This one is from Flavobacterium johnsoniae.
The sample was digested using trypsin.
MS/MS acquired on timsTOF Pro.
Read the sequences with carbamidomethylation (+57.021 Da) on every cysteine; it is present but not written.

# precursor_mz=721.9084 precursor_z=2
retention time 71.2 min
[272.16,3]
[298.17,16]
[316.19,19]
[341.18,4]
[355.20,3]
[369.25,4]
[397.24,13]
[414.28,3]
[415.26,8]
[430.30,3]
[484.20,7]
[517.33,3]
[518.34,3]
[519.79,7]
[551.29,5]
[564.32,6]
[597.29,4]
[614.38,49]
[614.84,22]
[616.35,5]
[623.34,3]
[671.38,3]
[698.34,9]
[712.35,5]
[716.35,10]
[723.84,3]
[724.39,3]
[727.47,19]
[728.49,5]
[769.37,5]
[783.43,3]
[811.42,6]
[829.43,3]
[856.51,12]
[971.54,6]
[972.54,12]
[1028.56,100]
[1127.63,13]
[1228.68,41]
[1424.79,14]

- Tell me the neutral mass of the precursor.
  Multiplying (m/z − 1.00728) by 2 gives a neutral mass of 1441.802 Da.

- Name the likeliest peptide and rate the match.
  TITVGDELPSGILK - secure

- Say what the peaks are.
  y10 1028.56
y6 614.38
y12 1228.68
y12(2+) 614.84
b3 316.19
y7 727.47
y11 1127.63
b4-H2O 397.24
y8 856.51
b7 716.35
b7-H2O 698.34
b4 415.26
y11(2+) 564.32
b8-H2O 811.42
y9 971.54
int. LPSG 355.20
y4 430.30
y13(2+) 671.38
y5 517.33
b8 829.43

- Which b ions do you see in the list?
  b3, b4, b7 and b8.

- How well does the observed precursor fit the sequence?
  The theoretical value, m/z 721.9087, yields a relative error of -0.4 ppm.

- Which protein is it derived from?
  DNA-directed RNA polymerase subunit beta (rpoB, A5FIJ3), residues 1018 to 1031.